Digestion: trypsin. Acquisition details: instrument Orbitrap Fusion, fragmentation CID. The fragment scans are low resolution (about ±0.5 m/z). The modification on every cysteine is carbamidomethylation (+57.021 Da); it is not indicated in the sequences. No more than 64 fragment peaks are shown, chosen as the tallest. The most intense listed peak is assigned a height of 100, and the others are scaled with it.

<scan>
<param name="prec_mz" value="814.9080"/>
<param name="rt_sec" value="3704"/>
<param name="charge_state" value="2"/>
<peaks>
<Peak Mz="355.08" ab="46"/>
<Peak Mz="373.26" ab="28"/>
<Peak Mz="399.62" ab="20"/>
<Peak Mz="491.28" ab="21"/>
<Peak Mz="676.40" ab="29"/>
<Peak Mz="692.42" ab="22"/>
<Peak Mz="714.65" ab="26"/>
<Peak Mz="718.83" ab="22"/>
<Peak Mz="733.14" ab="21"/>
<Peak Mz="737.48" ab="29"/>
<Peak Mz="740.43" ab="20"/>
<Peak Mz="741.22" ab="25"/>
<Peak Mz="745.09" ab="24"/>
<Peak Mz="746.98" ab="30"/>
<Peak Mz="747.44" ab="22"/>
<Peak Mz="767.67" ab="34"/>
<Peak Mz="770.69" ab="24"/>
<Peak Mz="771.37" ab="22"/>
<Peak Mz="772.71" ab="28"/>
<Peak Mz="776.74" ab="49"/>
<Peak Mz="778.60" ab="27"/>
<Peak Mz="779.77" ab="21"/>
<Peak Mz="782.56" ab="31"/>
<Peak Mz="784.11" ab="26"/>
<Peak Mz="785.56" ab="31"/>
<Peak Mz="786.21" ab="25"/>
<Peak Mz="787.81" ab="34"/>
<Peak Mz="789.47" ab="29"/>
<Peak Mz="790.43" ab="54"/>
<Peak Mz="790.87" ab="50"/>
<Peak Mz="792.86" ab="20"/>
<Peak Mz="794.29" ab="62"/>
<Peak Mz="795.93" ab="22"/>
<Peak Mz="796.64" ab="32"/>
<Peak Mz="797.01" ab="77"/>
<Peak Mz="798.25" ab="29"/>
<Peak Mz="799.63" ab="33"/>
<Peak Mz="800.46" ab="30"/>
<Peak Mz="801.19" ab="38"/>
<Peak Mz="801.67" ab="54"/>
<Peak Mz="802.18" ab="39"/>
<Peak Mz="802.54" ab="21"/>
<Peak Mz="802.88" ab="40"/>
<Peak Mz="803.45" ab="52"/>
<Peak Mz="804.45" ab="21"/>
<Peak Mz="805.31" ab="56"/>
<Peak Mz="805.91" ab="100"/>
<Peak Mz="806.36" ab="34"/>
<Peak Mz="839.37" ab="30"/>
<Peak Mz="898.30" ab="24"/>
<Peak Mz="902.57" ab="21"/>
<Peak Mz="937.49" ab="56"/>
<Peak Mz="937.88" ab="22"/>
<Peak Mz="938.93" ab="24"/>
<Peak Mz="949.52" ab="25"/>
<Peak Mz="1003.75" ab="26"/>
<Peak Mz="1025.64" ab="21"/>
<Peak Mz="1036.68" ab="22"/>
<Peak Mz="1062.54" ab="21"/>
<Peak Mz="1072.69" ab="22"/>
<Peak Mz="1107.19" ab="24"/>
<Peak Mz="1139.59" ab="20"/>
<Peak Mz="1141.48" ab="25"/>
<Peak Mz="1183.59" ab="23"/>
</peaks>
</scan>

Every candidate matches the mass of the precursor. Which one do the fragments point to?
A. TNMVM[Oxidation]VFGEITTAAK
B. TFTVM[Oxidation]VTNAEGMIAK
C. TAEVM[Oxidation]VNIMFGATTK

TNMVM[Oxidation]VFGEITTAAK (A). Ion types: b and y; matched: 9 for A, 1 for B and 1 for C.

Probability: 0.98
Labelled peaks:
m/z 491.28: y5
m/z 790.43: y8
m/z 937.49: y9
m/z 1036.68: y10
m/z 1183.59: y11
m/z 692.42: b6
m/z 839.37: b7
m/z 373.26: y4-NH3
m/z 805.91: p-H2O 2+